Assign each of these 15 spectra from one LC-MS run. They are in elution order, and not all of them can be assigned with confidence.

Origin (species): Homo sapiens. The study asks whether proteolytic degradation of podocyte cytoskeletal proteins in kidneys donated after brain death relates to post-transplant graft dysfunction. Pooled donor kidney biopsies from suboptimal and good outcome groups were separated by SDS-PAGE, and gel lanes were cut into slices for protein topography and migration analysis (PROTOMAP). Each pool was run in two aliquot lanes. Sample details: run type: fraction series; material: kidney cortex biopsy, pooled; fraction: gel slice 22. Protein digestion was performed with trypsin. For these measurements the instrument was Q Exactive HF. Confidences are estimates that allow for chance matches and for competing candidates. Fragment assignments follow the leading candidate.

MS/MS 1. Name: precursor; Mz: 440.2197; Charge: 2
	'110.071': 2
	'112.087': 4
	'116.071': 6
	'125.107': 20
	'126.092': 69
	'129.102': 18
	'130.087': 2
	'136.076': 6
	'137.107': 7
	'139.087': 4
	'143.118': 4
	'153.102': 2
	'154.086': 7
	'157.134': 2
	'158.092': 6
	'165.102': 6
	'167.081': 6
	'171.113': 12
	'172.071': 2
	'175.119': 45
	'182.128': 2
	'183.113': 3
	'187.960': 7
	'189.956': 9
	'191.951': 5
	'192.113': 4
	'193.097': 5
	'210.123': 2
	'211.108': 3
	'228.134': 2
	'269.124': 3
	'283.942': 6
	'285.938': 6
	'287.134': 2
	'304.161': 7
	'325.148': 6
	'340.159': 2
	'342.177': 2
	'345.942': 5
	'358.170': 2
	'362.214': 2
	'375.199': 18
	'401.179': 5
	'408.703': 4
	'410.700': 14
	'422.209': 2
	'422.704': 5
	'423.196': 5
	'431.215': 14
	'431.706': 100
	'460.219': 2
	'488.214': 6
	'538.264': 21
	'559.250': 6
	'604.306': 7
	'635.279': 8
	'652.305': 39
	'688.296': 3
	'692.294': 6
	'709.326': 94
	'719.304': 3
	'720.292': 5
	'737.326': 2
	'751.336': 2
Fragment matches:
ion	m/z
immonium R-NH3	112.087
immonium Y	136.076
a1	143.118
y1-NH3	158.092
b1	171.113
int. GN	172.071
y1	175.119
b2-H2O	210.123
b2-NH3	211.108
b2	228.134
y2-NH3	287.134
y2	304.161
b3-NH3	325.148
b3	342.177
y3-NH3	358.170
y3	375.199
parent-H2O++	431.215
parent-NH3++	431.706
b4-NH3	488.214
y4	538.264
b5-NH3	559.250
y5-NH3	635.279
y5	652.305
b6-NH3	688.296
y6-NH3	692.294
y6	709.326
Match: (ac)-KGNYAER
Match probability: 0.90
Precursor error: +0.2 ppm

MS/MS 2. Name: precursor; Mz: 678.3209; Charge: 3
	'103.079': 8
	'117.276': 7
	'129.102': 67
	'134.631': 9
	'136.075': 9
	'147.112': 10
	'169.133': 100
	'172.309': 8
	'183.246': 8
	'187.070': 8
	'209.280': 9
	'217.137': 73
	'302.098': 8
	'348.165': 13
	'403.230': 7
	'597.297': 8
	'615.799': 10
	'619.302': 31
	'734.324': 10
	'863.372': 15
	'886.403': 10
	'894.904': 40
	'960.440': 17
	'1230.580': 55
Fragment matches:
ion	m/z
y1-H2O	129.102
y1	147.112
int. GE	187.070
a2	217.137
int. GED	302.098
y5	403.230
y13++	615.799
y7	619.302
y8	734.324
y9	863.372
y18-NH3++	886.403
y18++	894.904
y19++	960.440
y13	1230.580
Match: LMGEDEKPAAKEN(deam)SEGAGAK
Match probability: 0.90
Precursor error: -0.5 ppm; Organism: Homo sapiens

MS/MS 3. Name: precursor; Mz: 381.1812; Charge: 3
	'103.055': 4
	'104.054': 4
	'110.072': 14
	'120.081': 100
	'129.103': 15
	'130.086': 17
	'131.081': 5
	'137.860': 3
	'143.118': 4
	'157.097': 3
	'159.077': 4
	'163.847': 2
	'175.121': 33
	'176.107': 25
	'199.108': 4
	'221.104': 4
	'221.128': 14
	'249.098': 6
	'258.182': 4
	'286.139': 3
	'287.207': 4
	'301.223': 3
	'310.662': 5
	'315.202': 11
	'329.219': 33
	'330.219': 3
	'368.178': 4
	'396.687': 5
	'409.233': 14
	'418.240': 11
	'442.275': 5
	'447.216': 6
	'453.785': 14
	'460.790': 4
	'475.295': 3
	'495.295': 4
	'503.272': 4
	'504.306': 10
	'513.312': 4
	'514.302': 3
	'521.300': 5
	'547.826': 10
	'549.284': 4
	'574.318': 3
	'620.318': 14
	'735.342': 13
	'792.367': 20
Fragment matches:
ion	m/z
immonium M	104.054
immonium F	120.081
int. TG-CO	131.081
int. TG	159.077
y1	175.121
a2	221.128
y5++	310.662
y6++	368.178
y7++	396.687
y3	418.240
y8++	447.216
y4	549.284
y5	620.318
y6	735.342
y7	792.367
Match: FTTGDAMS(fo)KR
Match probability: 0.90
Precursor error: -1.4 ppm; Organism: Homo sapiens

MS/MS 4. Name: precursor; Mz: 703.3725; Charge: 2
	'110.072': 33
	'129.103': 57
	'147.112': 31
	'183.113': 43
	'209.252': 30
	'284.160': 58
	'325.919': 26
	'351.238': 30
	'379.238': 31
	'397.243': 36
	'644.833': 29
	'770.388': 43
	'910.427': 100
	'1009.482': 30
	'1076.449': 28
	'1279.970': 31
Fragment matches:
ion	m/z
y1-H2O	129.103
y1	147.112
b2	183.113
b3	284.160
b4-H2O	379.238
b4	397.243
y8	910.427
y9	1009.482
Match: (+26)-VGTLVGEDKYGNK
Match probability: 0.40
Also possible: anything else [0.60]

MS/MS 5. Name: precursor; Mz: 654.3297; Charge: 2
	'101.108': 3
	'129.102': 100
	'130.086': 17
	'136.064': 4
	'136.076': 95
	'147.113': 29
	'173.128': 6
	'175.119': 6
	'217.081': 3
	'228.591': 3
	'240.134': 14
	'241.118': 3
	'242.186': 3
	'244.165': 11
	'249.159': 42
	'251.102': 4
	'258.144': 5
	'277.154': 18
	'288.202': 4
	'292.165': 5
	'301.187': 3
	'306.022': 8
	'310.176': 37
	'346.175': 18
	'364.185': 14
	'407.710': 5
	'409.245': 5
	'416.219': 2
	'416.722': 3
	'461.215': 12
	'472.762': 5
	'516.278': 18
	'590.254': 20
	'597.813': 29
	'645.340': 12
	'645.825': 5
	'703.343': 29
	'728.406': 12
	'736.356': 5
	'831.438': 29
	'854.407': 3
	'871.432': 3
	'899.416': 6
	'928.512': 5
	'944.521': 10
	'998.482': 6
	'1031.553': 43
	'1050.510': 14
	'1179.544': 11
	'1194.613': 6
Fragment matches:
ion	m/z
a1	101.108
y1-H2O	129.102
y1-NH3	130.086
immonium Y	136.076
y1	147.113
b2-H2O	240.134
b2-NH3	241.118
b2	258.144
y2-H2O	292.165
y2	310.176
int. YSI-H2O	346.175
int. YSI	364.185
y3	409.245
b6	736.356
b7	899.416
b8	998.482
y8	1050.510
Match: KES(fo)YSIYVYK
Match probability: 0.45
Also possible: KESYS(fo)IYVYK [0.45]
The doubt is over which residue is modified.

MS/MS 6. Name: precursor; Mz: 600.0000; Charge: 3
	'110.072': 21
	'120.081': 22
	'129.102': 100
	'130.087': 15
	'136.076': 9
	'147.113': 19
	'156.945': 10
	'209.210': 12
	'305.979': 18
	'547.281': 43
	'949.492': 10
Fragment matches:
ion	m/z
immonium H	110.072
b2++	129.102
y1-NH3	130.087
y1	147.113
Match: KKEVHVLC(cam)LGLDNSGK as its M+1 isotope
Match probability: 0.60
Also possible: LDMIPDLKAMNPLKAK [0.05]; anything else [0.35]
More than one peptide fits the precursor and some of the fragments.

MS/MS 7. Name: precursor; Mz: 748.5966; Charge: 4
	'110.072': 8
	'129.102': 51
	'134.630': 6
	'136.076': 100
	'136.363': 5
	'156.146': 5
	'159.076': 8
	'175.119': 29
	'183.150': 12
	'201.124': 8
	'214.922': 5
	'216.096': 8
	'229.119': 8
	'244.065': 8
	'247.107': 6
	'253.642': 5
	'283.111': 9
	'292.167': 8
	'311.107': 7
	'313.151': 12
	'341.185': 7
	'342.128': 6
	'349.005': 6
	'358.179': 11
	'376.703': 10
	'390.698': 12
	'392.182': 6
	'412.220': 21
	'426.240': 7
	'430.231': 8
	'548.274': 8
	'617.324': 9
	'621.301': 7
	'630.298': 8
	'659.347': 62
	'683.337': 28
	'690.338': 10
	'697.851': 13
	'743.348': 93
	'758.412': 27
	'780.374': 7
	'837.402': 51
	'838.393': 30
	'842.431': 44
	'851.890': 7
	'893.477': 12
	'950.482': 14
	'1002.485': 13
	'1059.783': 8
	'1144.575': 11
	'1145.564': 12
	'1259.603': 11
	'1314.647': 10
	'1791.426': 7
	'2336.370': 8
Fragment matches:
ion	m/z
immonium H	110.072
immonium Y	136.076
y1	175.119
int. VE-CO	201.124
int. VE	229.119
int. M(ox)Y-CO	283.111
b2	292.167
int. M(ox)Y	311.107
int. DPE	342.128
int. PIM(ox)	358.179
b6++	390.698
int. VEY	392.182
y10++	630.298
b5	683.337
y5	690.338
y12++	743.348
y6	837.402
b7	893.477
y7	950.482
y9	1144.575
y10	1259.603
Match: YKVEYPIM(ox)YSTDPEN(deam)GHIFNC(cam)IQR
Match probability: 0.40
Also possible: anything else [0.60]

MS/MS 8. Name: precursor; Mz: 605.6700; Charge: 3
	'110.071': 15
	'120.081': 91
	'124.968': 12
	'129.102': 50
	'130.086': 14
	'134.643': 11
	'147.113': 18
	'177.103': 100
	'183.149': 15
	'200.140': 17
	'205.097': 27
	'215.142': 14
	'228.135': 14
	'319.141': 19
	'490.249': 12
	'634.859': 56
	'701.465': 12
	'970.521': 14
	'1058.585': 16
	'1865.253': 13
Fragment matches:
ion	m/z
immonium F	120.081
y1-H2O	129.102
y1-NH3	130.086
y1	147.113
a2	177.103
int. KA	200.140
b2	205.097
int. NL	228.135
b3	319.141
y11++	634.859
y6	701.465
y9	1058.585
Match: GFNLNPLNQDELKALK as its M+1 isotope
Match probability: 0.90
Organism: Homo sapiens

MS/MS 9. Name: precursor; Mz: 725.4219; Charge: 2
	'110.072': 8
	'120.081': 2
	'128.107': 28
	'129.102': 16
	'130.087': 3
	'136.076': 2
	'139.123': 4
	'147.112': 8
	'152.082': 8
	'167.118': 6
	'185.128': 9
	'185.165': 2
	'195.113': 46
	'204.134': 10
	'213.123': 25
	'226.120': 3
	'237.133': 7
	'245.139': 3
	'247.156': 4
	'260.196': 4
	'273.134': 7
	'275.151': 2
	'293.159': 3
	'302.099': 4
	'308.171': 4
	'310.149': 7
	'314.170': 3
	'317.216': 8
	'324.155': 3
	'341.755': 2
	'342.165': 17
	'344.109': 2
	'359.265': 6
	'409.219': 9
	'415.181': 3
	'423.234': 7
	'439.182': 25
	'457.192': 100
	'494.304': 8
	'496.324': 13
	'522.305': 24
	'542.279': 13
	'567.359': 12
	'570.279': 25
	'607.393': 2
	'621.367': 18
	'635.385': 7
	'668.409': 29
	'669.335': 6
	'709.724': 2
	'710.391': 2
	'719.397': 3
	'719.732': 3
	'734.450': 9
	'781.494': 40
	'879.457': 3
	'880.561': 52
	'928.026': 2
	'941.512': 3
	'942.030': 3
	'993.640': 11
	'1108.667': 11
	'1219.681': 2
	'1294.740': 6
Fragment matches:
ion	m/z
immonium H	110.072
a1	128.107
y1-H2O	129.102
y1-NH3	130.087
y1	147.112
a2	185.128
b2-H2O	195.113
b2	213.123
int. HV	237.133
y2	260.196
int. GED	302.099
int. AHV	308.171
int. TAH	310.149
a3	314.170
b3-H2O	324.155
b3	342.165
y3	359.265
int. TAHV	409.219
int. GEDI	415.181
int. ITAH	423.234
b4-H2O	439.182
b4	457.192
y4	496.324
a5	542.279
y5	567.359
b5	570.279
y6	668.409
b6	669.335
y7	781.494
y8	880.561
y9	993.640
y10	1108.667
y12	1294.740
Match: (ac)-LGEDIVITAHVLK
Match probability: 0.90
Precursor error: +3.7 ppm; Organism: Homo sapiens

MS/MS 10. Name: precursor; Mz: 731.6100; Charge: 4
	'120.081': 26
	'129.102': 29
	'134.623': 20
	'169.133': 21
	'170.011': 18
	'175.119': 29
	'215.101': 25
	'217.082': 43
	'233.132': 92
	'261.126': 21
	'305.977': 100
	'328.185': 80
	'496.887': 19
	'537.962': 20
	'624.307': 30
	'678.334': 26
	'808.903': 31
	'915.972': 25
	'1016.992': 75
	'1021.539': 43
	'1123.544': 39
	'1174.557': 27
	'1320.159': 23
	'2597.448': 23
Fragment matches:
ion	m/z
immonium F	120.081
y1	175.119
int. SE	217.082
a2	233.132
b2	261.126
y17+++	678.334
y13++	808.903
y15++	915.972
y17++	1016.992
y20++	1123.544
Match: M(ox)ISEVTGGVSDTISYRDFVNMMLGKR as its M+1 isotope
Match probability: 0.60
Also possible: anything else [0.40]

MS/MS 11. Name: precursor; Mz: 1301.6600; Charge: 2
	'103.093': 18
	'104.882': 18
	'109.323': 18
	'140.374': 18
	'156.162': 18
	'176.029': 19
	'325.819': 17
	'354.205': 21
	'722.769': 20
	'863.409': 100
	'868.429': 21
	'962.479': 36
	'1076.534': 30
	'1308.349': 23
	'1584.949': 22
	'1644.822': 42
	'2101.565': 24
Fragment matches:
ion	m/z
y8	863.409
y9	962.479
y10	1076.534
y15	1644.822
Match: GDLEQLTSLLQNNVNVNAQNGFGR as its M+1 isotope
Match probability: 0.60
Also possible: anything else [0.40]

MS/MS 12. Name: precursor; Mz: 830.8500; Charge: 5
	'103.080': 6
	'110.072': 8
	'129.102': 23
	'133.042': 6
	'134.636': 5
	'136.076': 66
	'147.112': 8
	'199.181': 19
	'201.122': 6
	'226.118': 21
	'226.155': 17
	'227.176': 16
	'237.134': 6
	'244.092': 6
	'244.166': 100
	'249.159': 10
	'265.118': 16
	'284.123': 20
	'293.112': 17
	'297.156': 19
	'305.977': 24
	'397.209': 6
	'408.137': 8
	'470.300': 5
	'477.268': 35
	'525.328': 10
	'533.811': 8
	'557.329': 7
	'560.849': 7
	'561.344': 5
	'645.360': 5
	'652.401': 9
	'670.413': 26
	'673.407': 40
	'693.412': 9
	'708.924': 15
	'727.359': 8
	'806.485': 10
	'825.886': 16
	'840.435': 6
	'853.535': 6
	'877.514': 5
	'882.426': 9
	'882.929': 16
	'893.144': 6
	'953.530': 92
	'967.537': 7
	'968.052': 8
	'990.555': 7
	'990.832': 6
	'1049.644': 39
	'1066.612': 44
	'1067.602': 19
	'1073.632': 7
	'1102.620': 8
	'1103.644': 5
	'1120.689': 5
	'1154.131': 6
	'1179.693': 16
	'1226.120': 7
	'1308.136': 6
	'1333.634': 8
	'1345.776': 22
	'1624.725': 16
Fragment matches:
ion	m/z
immonium H	110.072
y1-H2O	129.102
immonium C(cam)	133.042
immonium Y	136.076
y1	147.112
a2	199.181
int. SL	201.122
int. PQ	226.118
y2-H2O	226.155
b2	227.176
int. VH	237.134
int. DQ	244.092
y2	244.166
int. YE-CO	265.118
int. PAD	284.123
int. YE	293.112
int. APQ	297.156
int. LPAD	397.209
int. YED	408.137
b4	470.300
b9++	477.268
y9++	525.328
b10++	533.811
b5	557.329
y10++	560.849
y17+++	645.360
b6-H2O	652.401
b6	670.413
y12++	673.407
int. PVHFLV	693.412
y13++	708.924
y7	853.535
y23+++	893.144
b9	953.530
y17++	967.537
y9	1049.644
b10	1066.612
y19++	1073.632
y10-NH3	1103.644
y10	1120.689
b11	1179.693
b22-H2O++	1308.136
y12	1345.776
Match: ILDKSLPADILYEDQQC(cam)LVFRDVAPQAPVHFLVIPK as its M+2 isotope
Match probability: 0.70
Also possible: ILDKSLPADILYEDQ(deam)QC(cam)LVFRDVAPQAPVHFLVIPK as its M+1 isotope [0.10]; ILDKSLPADILYEDQQ(deam)C(cam)LVFRDVAPQAPVHFLVIPK as its M+1 isotope [0.10]
A deamidated peptide is hard to tell from a heavier isotope of the unmodified one.
Organism: Homo sapiens

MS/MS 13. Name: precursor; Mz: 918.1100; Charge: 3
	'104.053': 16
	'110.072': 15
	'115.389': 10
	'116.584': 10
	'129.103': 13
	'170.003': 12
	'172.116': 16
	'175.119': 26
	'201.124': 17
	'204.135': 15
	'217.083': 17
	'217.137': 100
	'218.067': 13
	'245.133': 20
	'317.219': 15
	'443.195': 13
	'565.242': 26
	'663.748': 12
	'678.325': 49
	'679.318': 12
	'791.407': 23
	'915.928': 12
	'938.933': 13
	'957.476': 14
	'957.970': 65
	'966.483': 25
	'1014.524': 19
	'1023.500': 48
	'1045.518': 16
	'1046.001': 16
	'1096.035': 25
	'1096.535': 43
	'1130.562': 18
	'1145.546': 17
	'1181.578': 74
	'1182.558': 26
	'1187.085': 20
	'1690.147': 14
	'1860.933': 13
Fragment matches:
ion	m/z
immonium M	104.053
y1-H2O	129.103
y2	204.135
a2	217.137
b2	245.133
y3	317.219
b4-H2O	443.195
y11-NH3++	679.318
y19++	1046.001
y20++	1096.535
Match: MISEVTGGVSDTISYRDFVN(deam)MMLGK as its M+1 isotope
Match probability: 0.40
Also possible: MISEVTGGVSDTISYRDFVNMMLGK as its M+2 isotope [0.15]; anything else [0.45]
A deamidated peptide is hard to tell from a heavier isotope of the unmodified one.

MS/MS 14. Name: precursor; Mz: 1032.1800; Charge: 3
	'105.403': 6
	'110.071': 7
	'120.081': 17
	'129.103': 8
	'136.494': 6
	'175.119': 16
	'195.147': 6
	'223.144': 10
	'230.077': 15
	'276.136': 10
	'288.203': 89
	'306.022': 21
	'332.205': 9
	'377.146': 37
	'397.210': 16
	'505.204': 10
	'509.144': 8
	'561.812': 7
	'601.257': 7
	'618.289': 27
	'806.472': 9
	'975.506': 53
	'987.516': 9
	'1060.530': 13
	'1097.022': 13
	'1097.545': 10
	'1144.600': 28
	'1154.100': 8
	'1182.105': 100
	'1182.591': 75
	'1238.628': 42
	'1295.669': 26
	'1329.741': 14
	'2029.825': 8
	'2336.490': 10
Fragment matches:
ion	m/z
immonium F	120.081
y1	175.119
b2	230.077
int. FQ	276.136
y2	288.203
b3	377.146
b4	505.204
b5-NH3	601.257
b5	618.289
y17++	975.506
y9	1060.530
y19++	1097.545
y21++	1182.591
y23++	1295.669
Match: NDFQLIGIQ(deam)DGYLSLLQDSGEVREDLR
Match probability: 0.70
Also possible: NDFQLIGIQDGYLSLLQDSGEVREDLR as its M+1 isotope [0.15]; anything else [0.15]
A deamidated peptide is hard to tell from a heavier isotope of the unmodified one.
Organism: Homo sapiens

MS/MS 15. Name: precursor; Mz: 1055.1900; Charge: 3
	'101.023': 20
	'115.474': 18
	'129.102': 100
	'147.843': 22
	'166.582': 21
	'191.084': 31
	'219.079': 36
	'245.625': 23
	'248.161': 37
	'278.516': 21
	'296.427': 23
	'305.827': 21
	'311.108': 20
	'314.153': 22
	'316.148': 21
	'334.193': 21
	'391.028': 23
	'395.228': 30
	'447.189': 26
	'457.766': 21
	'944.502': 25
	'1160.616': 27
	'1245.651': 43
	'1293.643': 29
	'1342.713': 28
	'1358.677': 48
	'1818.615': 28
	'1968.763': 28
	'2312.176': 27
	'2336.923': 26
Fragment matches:
ion	m/z
y1-H2O	129.102
a2	191.084
b2	219.079
y2	248.161
b3-H2O	314.153
int. SLD	316.148
y3	395.228
b4	447.189
y11	1293.643
Match: MSLDPADLTHDTTGLTAKELEALDEVFTK as its M+2 isotope
Match probability: 0.60
Also possible: anything else [0.40]